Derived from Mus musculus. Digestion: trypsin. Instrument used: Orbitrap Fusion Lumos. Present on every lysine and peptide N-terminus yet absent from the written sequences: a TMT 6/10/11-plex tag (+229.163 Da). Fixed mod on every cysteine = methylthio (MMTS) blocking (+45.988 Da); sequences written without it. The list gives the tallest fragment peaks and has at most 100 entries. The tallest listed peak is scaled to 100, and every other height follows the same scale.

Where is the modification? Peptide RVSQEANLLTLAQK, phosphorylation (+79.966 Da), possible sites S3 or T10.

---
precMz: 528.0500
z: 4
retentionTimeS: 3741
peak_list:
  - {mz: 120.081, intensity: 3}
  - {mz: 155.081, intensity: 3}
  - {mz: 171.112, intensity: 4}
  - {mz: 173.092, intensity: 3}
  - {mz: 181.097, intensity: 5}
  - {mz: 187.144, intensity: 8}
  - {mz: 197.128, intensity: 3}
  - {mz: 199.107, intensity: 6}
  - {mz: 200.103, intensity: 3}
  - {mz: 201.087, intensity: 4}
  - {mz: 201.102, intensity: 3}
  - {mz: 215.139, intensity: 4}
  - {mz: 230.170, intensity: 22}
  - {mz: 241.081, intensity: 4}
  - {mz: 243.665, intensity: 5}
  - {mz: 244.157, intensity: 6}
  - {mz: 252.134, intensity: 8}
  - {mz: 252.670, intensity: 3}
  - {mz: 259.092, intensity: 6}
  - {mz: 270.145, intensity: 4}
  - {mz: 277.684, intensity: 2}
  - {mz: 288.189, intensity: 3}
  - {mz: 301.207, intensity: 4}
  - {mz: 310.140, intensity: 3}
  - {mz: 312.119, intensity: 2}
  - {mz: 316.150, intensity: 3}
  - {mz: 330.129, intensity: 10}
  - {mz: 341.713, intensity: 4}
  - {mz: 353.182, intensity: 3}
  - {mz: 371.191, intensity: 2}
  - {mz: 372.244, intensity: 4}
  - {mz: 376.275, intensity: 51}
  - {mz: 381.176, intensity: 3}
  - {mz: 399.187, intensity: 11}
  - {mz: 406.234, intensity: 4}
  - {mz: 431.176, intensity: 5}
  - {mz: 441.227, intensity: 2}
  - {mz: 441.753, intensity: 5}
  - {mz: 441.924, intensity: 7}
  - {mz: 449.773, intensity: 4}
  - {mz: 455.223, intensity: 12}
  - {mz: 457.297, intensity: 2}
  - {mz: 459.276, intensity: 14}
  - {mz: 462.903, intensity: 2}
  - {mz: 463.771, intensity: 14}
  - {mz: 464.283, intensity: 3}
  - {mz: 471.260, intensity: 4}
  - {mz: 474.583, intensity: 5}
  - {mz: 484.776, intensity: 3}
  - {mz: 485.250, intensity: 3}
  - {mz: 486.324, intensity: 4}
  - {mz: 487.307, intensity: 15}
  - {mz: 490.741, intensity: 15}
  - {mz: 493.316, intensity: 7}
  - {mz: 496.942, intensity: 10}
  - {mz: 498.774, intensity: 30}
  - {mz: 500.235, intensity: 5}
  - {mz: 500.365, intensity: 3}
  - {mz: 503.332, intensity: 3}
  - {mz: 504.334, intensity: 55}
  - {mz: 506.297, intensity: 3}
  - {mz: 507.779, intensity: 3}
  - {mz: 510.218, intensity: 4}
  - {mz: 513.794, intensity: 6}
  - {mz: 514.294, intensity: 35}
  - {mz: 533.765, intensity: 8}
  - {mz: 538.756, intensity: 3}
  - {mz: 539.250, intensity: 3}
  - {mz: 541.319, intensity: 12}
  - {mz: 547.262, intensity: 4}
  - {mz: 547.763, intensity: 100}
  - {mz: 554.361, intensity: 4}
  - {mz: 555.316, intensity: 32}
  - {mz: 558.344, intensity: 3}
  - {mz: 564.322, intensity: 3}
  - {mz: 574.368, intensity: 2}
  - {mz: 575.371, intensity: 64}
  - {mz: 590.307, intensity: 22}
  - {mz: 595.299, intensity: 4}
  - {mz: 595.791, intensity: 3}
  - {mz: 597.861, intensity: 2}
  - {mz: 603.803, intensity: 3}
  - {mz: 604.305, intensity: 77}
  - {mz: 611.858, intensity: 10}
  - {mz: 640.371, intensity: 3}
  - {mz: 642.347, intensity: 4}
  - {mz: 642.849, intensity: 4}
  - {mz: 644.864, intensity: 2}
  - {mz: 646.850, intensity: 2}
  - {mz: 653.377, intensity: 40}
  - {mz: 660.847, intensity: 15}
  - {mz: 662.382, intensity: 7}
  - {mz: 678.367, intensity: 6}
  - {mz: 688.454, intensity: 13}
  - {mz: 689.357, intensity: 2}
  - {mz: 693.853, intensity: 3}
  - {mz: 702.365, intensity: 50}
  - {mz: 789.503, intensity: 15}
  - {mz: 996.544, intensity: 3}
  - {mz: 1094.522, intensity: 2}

The ion evidence from b(6)++ at 490.741, b(7)++ at 547.763 and b(8)++ at 604.305 matches a modified S3 and not a modification on T10. The modification resides on S3; written in full, RVS(+79.97)QEANLLTLAQK.

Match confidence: 99%
Annotated peaks: 173.092 (int EA-CO); 187.144 (int LT-CO); 197.128 (int LT-H2O); 200.103 (int AQ); 201.087 (int EA); 215.139 (int LT); 230.170 (tag ion); 244.157 (y(2)-NH3++); 252.670 (y(2)++); 277.684 (b(3)-H3PO4++); 288.189 (y(3)++); 341.713 (b(4)-H3PO4++); 376.275 (y(1)+); 406.234 (b(5)-H3PO4++); 441.753 (b(6)-H3PO4++); 455.223 (b(5)++); 486.324 (y(2)-H2O+); 487.307 (y(2)-NH3+); 490.741 (b(6)++); 498.774 (b(7)-H3PO4++); 504.334 (y(2)+); 538.756 (b(7)-H2O++); 539.250 (b(7)-NH3++); 547.763 (b(7)++); 554.361 (b(3)-H3PO4+); 555.316 (b(8)-H3PO4++); 558.344 (y(3)-NH3+); 575.371 (y(3)+); 595.299 (b(8)-H2O++); 595.791 (b(8)-NH3++); 604.305 (b(8)++); 611.858 (b(9)-H3PO4++); 660.847 (b(9)++); 662.382 (b(10)-H3PO4++); 688.454 (y(4)+); 702.365 (b(10)-H2O++); 789.503 (y(5)+); 996.544 (b(7)-H3PO4+); 1094.522 (b(7)+)